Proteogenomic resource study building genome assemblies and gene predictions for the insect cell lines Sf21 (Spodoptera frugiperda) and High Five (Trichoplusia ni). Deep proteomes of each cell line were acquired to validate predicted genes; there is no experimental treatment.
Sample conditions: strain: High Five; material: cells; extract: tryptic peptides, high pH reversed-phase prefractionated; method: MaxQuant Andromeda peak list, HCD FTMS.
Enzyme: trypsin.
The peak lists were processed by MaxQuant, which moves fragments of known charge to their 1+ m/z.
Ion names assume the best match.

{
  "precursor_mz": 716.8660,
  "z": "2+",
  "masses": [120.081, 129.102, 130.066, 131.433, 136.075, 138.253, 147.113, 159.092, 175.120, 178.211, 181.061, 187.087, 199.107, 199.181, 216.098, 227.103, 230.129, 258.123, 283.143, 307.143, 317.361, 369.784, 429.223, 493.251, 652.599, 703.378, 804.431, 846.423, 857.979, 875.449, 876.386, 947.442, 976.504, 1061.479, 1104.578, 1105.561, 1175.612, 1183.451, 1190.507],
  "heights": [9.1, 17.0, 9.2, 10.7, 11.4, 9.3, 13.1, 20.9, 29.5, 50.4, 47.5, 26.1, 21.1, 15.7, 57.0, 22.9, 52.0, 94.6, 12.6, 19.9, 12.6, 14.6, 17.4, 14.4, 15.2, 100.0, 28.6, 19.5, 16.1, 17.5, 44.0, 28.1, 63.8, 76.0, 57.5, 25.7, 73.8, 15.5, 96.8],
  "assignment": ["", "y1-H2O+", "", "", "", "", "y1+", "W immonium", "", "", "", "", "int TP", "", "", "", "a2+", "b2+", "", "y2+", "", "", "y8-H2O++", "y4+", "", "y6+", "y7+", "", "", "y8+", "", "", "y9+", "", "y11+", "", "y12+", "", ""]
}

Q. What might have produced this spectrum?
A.
1. AWAGATATPLSVC[Carbamidomethyl]K 0.99

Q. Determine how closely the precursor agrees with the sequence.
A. A theoretical m/z of 716.8663 puts the error at -0.4 ppm.

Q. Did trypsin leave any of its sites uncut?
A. No.

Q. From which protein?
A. Mediator of RNA polymerase II transcription subunit 14 (LOC113492725, A0A7E5VD27, Trichoplusia ni), residues 1094 to 1107.